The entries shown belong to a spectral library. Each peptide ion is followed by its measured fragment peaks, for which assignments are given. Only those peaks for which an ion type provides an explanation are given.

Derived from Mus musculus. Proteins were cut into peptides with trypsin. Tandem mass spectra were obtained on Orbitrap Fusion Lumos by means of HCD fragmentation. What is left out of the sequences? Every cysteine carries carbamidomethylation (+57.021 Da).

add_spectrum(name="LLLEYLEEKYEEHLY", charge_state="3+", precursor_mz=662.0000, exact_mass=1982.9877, peakList=[
    (199.179,100.0,"a2"),
    (215.138,22.6,"internal LE-CO"),
    (227.174,49.7,"b2"),
    (243.133,37.7,"internal LE"),
    (265.117,10.7,"internal EY-CO"),
    (277.153,8.6,"y2-H2O"),
    (293.112,12.0,"internal EY"),
    (295.164,9.6,"y2"),
    (356.216,6.3,"internal LLE"),
    (406.195,28.9,"internal LEY"),
    (432.222,11.1,"y3"),
    (519.279,7.1,"internal LLEY"),
    (561.264,6.9,"y4"),
    (611.272,13.3,"y9-H2O++"),
    (672.295,7.6,"y5-H2O"),
    (676.816,10.9,"y10++"),
    (758.350,20.6,"y11++"),
    (813.865,7.0,"y12-H2O++"),
    (822.870,17.3,"y12++"),
    (853.368,15.2,"y6"),
    (879.412,35.0,"y13++"),
    (935.953,7.6,"y14++"),
    (981.461,12.7,"y7"),
    (1110.503,15.6,"y8"),
    (1221.535,11.4,"y9-H2O"),
    (1239.546,22.2,"y9"),
    (1352.626,12.7,"y10"),
    (1515.694,9.4,"y11")
])
Est. probability: 0.99